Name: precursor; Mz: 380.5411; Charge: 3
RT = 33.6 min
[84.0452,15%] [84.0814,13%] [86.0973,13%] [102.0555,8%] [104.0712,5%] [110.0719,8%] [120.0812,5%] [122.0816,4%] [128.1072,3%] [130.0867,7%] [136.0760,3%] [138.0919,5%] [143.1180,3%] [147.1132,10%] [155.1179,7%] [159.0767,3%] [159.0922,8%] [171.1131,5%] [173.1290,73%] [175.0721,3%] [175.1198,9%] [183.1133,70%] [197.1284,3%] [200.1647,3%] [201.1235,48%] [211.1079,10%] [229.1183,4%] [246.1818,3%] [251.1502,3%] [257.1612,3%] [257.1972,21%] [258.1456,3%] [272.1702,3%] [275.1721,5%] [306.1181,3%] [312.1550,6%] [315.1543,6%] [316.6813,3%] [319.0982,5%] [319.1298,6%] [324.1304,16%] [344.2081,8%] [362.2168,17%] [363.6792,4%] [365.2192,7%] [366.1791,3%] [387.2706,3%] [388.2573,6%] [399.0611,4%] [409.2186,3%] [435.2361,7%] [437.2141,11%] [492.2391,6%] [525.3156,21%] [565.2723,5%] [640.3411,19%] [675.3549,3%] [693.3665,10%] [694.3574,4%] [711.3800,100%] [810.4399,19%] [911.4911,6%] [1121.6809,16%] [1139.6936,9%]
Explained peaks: 147.1132 y1+; 275.1721 y2+; 138.0919 y2++; 388.2573 y3+; 525.3156 y4+; 640.3411 y5+; 711.3800 y6+; 810.4399 y7+; 911.4911 y8+; 229.1183 b2+; 130.0867 y1-NH3+; 257.1612 y2-H2O+; 258.1456 y2-NH3+; 693.3665 y6-H2O+; 694.3574 y6-NH3+; 211.1079 b2-H2O+; 312.1550 b3-H2O+; 102.0555 a1+; 201.1235 a2+; 143.1180 internal VA-CO; 171.1131 internal VA; 251.1502 internal HI; 324.1304 internal ADH; 366.1791 internal DHI; 437.2141 internal ADHI; 84.0452 E-H2O immonium; 84.0814 K-NH3 immonium; 86.0973 L/I immonium; 110.0719 H immonium
Rank 1: EVTVADHIQK - 99%
Mass error: +2.8 ppm
Explained intensity: 53%
Measured neutral mass: 1138.601 Da
Order not shown by the fragments: E1-V2

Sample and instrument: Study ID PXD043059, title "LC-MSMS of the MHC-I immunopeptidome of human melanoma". Species of origin: Homo sapiens. Conditions of this sample: extract: MHC class I immunoprecipitated peptides. Peptides analyzed as is, no protease digest. The mass spectrometer was orbitrap.